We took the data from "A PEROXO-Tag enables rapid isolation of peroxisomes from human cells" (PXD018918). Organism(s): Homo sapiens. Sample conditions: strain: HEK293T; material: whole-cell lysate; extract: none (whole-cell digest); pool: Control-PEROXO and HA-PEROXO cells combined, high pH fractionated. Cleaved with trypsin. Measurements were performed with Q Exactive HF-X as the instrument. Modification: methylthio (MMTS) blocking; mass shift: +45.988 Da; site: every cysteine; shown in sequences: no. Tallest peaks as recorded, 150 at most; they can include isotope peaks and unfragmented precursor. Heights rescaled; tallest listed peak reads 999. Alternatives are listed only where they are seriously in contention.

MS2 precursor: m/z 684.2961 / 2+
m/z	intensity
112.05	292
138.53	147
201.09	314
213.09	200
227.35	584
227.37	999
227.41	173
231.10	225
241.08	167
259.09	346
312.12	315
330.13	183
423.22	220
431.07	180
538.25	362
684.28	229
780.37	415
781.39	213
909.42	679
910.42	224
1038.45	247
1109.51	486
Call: EEAEEEIDFEK
How sure: near certain, 99%
Mods: none
Monoisotopic mass: 1366.5776 Da
Precursor error: +0.0 ppm
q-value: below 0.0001
From protein: Superkiller complex protein 2 (SKIC2, Q15477)
Residues: 171-181
Organism: Homo sapiens
Measured neutral mass: 1366.578 Da
Order not shown by the fragments: E6-I7, F9-K11
Fragment assignments: int EA (201.09), a2 (231.10), b2-H2O (241.08), b2 (259.09), b3-H2O (312.12), b3 (330.13), y3 (423.22), y4 (538.25), y6 (780.37), y7 (909.42), y7 M+1 (910.42), y8 (1038.45), y9 (1109.51)